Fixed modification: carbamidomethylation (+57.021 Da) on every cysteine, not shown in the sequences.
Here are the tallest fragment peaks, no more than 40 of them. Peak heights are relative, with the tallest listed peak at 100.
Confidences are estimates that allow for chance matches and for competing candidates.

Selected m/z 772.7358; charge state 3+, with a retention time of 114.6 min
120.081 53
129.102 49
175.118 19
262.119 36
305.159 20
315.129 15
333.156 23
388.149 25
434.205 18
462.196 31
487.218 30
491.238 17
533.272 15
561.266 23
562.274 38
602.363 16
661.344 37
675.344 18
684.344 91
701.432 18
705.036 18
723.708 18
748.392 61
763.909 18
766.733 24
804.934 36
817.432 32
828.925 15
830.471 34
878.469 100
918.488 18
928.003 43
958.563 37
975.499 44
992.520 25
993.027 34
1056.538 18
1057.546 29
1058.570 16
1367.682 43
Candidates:
- FGGAEVFIKPASHGTGVVAGGAMR (99%)
Precursor mass error: +0.5 ppm; Intensity explained: 74%; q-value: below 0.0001; Order not fixed by the main ion series: P10-H13, G16-V17, G20-M23
Fragment assignments: [(175.118, "y1"), (491.238, "y5"), (562.274, "y6"), (661.344, "y7"), (817.432, "y9"), (918.488, "y10"), (975.499, "y11"), (1367.682, "y15"), (684.344, "y15^2"), (748.392, "y16^2"), (804.934, "y17^2"), (878.469, "y18^2"), (928.003, "y19^2"), (992.520, "y20^2"), (723.708, "y23^3"), (262.119, "b3"), (333.156, "b4"), (462.196, "b5"), (561.266, "b6"), (675.344, "y15-H2O^2"), (305.159, "a4"), (434.205, "a5"), (533.272, "a6"), (766.733, "precursor-H2O^3"), (315.129, "internal GGAE"), (120.081, "immonium F"), (993.027, "y20^2 13C")]

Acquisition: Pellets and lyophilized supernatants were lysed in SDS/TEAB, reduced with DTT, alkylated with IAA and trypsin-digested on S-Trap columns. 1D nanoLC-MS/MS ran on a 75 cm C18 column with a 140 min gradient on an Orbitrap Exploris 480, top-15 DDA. Protease: trypsin. These are HCD spectra acquired on Orbitrap Exploris 480.